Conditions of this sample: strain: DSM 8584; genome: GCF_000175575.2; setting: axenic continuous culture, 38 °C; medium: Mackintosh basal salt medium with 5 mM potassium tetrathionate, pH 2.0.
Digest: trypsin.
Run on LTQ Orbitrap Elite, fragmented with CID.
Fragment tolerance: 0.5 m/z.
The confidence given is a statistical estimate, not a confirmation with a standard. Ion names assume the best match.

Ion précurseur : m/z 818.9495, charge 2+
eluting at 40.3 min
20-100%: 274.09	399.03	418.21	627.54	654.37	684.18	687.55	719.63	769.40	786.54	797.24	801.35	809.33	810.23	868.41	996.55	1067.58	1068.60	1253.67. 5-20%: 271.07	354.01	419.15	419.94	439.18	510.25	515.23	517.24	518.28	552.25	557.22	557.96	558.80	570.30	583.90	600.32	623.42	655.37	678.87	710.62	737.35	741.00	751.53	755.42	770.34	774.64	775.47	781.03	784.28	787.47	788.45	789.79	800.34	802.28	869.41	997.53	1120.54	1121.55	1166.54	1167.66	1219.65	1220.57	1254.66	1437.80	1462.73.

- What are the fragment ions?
  274.09 y2 +VR, 418.21 y4 +GS, 517.24 y5 +V, 654.37 y6 +H, 996.55 y9 +QVD, 1067.58 y10 +A, 1166.54 y11 +V, 583.90 y11^2+, 1253.67 y12 +S, 627.54 y12^2+, 684.18 y13^2+ +L, 1437.80 y14 +A, 719.63 y14^2+, 271.07 b3 +AQA, 570.30 b6 +LSV, 1120.54 b11, 1219.65 b12 +V, 1462.73 b15 +GSV, 710.62 y14-H2O^2+, 774.64 y15-H2O^2+, 552.25 b6-H2O, 623.42 b7-H2O, 769.40 y7 or b8, 868.41 y8 or b9, 810.23 precursor-H2O^2+, 419.15 y4 13C, 518.28 y5 13C, 655.37 y6 13C, 997.53 y9 13C, 1068.60 y10 13C, 1167.66 y11 13C, 1220.57 b12 13C, 1254.66 y12 13C

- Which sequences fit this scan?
  AQALSVAQVDHVGSVR, probability 0.99

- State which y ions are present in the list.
  y2, y4, y5, y6, y9, y10, y11, y12, y13 and y14.

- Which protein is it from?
  Channel protein TolC (BAE30_08485, A0A1E7YVD0), residues 189 to 204; number of other genes with the same peptide: 2.